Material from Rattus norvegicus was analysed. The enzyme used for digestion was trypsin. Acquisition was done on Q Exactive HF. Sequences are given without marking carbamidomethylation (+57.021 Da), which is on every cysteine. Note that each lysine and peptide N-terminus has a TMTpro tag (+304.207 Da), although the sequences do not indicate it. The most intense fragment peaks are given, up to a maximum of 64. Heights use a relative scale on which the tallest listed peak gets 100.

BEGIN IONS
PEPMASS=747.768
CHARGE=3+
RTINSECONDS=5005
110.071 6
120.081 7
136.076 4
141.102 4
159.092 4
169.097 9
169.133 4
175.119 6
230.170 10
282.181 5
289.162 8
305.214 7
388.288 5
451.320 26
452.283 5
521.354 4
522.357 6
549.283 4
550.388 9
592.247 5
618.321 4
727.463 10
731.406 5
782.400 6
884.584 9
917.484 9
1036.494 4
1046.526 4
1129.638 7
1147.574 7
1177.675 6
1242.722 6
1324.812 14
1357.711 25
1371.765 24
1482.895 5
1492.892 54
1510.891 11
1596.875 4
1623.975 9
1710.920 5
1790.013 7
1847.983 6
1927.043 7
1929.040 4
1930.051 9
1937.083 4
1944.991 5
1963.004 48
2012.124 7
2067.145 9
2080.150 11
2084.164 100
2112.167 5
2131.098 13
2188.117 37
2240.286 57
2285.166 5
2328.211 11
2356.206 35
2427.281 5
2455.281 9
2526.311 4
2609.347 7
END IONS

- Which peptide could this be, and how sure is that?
  FKPLTEWLVTENR (99%)

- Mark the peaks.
  175.119 y1 +R, 289.162 y2 +N, 618.321 y5 +VTE, 731.406 y6 +L, 917.484 y7 +W, 1046.526 y8 +E, 1147.574 y9 +T, 1357.711 y11 +PL, 1790.013 y12 +K, 452.283 b1 +F, 884.584 b2 +K, 1324.812 b6, 1510.891 b7 +W, 1623.975 b8 +L, 1492.892 b7-H2O, 1482.895 a7, 120.081 Imm-F, 159.092 Imm-W, 305.214 whole tag

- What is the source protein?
  Angiotensin-converting enzyme (Ace, P47820), residues 1207 to 1219.

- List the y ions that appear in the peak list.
  y1, y2, y5, y6, y7, y8, y9, y11 and y12.